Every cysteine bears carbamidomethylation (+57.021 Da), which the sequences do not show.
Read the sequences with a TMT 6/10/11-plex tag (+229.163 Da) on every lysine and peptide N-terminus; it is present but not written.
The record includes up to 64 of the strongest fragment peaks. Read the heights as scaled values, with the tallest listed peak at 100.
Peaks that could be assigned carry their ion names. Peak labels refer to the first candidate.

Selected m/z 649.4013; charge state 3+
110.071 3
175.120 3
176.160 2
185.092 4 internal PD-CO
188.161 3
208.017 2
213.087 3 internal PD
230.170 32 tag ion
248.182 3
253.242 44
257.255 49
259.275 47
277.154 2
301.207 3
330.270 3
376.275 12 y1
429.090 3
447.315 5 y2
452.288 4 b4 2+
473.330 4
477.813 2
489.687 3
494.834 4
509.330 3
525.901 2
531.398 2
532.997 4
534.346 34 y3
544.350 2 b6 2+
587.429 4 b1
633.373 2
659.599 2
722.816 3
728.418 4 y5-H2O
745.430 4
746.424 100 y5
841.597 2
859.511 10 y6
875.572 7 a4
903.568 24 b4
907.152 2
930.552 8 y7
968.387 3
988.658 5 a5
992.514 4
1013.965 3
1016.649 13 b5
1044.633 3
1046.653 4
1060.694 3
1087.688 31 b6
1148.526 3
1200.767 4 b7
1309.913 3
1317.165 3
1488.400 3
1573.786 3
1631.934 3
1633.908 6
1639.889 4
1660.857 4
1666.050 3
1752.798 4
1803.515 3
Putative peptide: KTSQIAIPDSAK - confident, 99%
PTMs: only the fixed ones; Chemical formula: C78[13C]12H155N18[15N]3O25; Calculated mass: 1945.1817 Da; Matched intensity: 53%

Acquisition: The sample comes from Mytilus galloprovincialis. Proteins were cut into peptides with trypsin. Mass spectrometer: LTQ Orbitrap Elite.